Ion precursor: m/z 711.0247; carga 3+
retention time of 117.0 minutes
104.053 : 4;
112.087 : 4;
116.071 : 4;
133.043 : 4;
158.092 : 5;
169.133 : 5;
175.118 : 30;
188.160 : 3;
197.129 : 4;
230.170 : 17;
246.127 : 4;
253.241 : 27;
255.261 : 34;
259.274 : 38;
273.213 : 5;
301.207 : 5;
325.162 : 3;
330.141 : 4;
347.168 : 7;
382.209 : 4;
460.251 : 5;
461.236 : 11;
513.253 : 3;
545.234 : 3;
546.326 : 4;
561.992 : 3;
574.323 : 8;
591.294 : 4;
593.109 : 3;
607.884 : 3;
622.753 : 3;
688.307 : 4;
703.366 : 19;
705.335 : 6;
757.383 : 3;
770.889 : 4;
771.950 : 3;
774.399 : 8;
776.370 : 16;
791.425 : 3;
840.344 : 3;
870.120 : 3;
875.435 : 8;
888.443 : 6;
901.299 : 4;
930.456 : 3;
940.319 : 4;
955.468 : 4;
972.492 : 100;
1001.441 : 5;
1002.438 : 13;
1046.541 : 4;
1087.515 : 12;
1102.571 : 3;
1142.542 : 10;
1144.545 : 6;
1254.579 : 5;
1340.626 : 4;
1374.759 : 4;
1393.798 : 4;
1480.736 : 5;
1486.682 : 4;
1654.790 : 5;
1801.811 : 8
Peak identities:
m/z 175.118: y1 +R
m/z 347.168: y3 +GD
m/z 460.251: y4 +L
m/z 591.294: y5 +M
m/z 705.335: y6 +N
m/z 776.370: y7 +A
m/z 875.435: y8 +V
m/z 972.492: y9 +P
m/z 1087.515: y10 +D
m/z 301.207: b1 +[TMT6plex]-A
m/z 461.236: b2 +C[Carbamidomethyl]
m/z 574.323: b3 +L
m/z 703.366: b4 +E
m/z 774.399: b5 +A
m/z 888.443: b6 +N
m/z 770.889: b12 2+
m/z 158.092: y1-NH3
m/z 330.141: y3-NH3
m/z 688.307: y6-NH3
m/z 955.468: y9-NH3
m/z 1340.626: y12-NH3
m/z 1142.542: b8-NH3
m/z 1654.790: b13-NH3
m/z 273.213: a1
m/z 546.326: a3
m/z 169.133: int PV-CO
m/z 197.129: int PV
m/z 382.209: int PVAN
m/z 104.053: immonium M
m/z 112.087: immonium R-NH3
m/z 133.043: immonium C(cam)
m/z 230.170: tag ion
Top hit: [TMT6plex]-AC[Carbamidomethyl]LEANRDPVANMLGDR
How sure: confident, 99%
Alternatives: nothing close
Modified residues: a TMT 6/10/11-plex tag on the N-terminus and carbamidomethylation on C2
Elemental formula: C84[13C]4H148N27[15N]O29S2
Monoisotopic mass: 2130.0513 Da
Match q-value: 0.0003
Precursor neutral mass: 2130.052 Da

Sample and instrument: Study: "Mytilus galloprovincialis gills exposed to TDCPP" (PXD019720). Taxon: Mytilus galloprovincialis. The protein sample was treated with trypsin for digestion. Data were collected on LTQ Orbitrap Elite.